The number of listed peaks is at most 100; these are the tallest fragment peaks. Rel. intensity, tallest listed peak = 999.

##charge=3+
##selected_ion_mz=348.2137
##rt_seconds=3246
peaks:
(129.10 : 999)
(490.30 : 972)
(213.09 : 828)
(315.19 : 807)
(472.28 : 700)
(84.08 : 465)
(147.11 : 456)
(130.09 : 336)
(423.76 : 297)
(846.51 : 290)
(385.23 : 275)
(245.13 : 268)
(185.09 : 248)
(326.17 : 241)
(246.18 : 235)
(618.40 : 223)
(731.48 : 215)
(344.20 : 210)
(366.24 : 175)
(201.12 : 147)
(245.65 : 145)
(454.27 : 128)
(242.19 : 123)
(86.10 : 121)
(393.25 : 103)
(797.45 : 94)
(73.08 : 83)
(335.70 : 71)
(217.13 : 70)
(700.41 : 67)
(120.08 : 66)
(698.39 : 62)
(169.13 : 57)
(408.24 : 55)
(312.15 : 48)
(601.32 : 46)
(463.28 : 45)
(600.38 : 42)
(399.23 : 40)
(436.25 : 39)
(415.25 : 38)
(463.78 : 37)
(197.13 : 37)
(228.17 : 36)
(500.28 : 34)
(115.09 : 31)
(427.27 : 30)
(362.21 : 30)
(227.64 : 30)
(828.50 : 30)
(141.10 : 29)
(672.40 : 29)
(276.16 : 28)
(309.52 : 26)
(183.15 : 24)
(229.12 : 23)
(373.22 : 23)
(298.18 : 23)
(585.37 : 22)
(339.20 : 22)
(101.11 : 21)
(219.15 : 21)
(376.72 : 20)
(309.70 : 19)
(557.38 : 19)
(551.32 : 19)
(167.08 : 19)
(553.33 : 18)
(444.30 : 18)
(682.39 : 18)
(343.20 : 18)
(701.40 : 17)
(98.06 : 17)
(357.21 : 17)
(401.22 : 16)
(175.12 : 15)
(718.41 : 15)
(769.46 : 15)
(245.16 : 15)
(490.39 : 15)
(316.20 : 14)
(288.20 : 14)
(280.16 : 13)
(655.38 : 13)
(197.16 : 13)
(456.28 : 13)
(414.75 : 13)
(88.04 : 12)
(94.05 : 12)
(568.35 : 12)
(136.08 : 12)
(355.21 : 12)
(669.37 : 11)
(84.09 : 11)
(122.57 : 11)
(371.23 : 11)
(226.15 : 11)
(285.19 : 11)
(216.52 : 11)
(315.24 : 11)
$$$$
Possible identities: {"VPDLKPFVK": 0.99}
Mods: none
Precursor error: -2.9 ppm
Matched intensity: 86%
Bond coverage: 8 of 8
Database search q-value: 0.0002
From protein: 3-oxoacyl-[acyl-carrier-protein] synthase 1 (PBR_1719, D8DVZ8)
Residues: 55-63
Protein's organism: Segatella baroniae
Residues the ladder does not order: none
Labelled peaks: 129.10 (y1-H2O), 490.30 (y4), 213.09 (PD internal), 315.19 (y8+++), 472.28 (y8++), 84.08 (Imm-K-NH3), 147.11 (y1), 130.09 (y1-NH3), 423.76 (y7++), 846.51 (y7), 245.13 (PF internal), 185.09 (PD-CO internal), 326.17 (PDL internal), 246.18 (y2), 618.40 (y5), 731.48 (y6), 344.20 (PFV internal), 366.24 (y6++), 201.12 (DL-CO internal), 245.65 (y4++), 454.27 (PDLK internal), 242.19 (LK internal), 86.10 (Imm-L/I), 393.25 (y3), 797.45 (b7), 217.13 (PF-CO internal), 120.08 (Imm-F), 698.39 (PDLKPF internal), 169.13 (a2), 312.15 (b3), 463.28 (y8-H2O++), 399.23 (b7++), 415.25 (y7-NH3++), 197.13 (b2), 228.17 (y2-H2O), 828.50 (y7-H2O), 229.12 (DL internal), 373.22 (KPF internal), 101.11 (Imm-K), 309.70 (y5++), 551.32 (PDLKP internal), 553.33 (b5), 357.21 (DLK internal), 769.46 (a7), 414.75 (y7-H2O++), 88.04 (Imm-D), 226.15 (KP internal)

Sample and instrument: Sample organism: Segatella baroniae B14. Sample conditions: strain: B14; material: cells; medium: M2-B. Proteolytic enzyme: trypsin. Which instrument and fragmentation? Q Exactive HF and HCD.